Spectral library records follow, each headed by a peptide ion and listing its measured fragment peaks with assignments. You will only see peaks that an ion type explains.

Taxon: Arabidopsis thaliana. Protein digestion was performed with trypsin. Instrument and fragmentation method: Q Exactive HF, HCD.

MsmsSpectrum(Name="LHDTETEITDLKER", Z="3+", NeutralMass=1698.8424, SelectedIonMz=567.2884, peak_list=[
    (102.056,21,"E immonium"),
    (110.072,33,"H immonium"),
    (175.119,18,"y1"),
    (203.102,12,"internal TE-CO"),
    (223.155,23,"a2"),
    (231.098,15,"internal TE"),
    (251.150,86,"b2"),
    (273.174,22,"y4^2+"),
    (304.160,16,"y2"),
    (366.177,16,"b3"),
    (381.211,32,"y6^2+"),
    (432.256,31,"y3"),
    (437.751,19,"y7^2+"),
    (529.594,53,"y13^3+"),
    (545.340,46,"y4"),
    (596.265,13,"b5"),
    (642.359,23,"y5-H2O"),
    (660.367,55,"y5"),
    (725.358,41,"y12^2+"),
    (761.415,100,"y6"),
    (808.345,16,"b7-H2O"),
    (826.356,59,"b7"),
    (874.495,38,"y7"),
    (1104.587,18,"y9")
])
Chance of being right: 99%